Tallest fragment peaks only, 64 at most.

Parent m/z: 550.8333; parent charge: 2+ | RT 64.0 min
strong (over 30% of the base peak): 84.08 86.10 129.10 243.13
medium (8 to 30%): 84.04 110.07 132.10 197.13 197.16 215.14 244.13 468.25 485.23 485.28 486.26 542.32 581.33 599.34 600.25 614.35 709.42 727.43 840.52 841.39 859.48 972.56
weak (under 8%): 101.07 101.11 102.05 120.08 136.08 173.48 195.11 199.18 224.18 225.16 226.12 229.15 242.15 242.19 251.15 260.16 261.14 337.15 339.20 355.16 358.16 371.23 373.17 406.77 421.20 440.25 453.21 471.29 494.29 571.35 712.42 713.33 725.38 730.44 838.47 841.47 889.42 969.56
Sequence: KLEDKILEL
Confidence in the match: 99%
Bonds covered: 8 of 8
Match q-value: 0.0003
Protein: MAP3K12-binding inhibitory protein 1 (MBIP, Q9NS73)
Location: 277-285
Peak identities:
- imm. E-H2O, 84.04
- imm. K-NH3, 84.08
- imm. L/I, 86.10
- a1, 101.11
- imm. E, 102.05
- y1, 132.10
- b2-H2O, 224.18
- b2-NH3, 225.16
- b2, 242.19
- y2-H2O, 243.13
- internal DK, 244.13
- y2, 261.14
- internal EDK-H2O, 355.16
- internal LED, 358.16
- b3, 371.23
- internal EDK, 373.17
- b4-H2O, 468.25
- b8++, 485.28
- b4, 486.26
- prec-NH3++, 542.32
- b5, 614.35
- b6-H2O, 709.42
- y6-H2O, 712.42
- b6, 727.43
- y6, 730.44
- b7, 840.52
- y7-H2O, 841.47
- y7, 859.48
- b8, 969.56
- y8, 972.56

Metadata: Species sampled: Homo sapiens. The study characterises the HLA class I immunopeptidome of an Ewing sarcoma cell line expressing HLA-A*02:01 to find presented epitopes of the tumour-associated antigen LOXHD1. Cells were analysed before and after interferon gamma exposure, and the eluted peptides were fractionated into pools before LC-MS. Conditions of this sample: run type: fraction series; strain: SK-N-MC expressing HLA-A*02:01; material: cells; health: Ewing sarcoma; treatment: interferon gamma; dose: 100 IU/mL; time: 24 h; extract: HLA class I peptides (bb7.2 immunoprecipitation); fraction: 4. Data were acquired on peptides that had not been treated with a protease. Instrument: Orbitrap Fusion; fragmentation: HCD.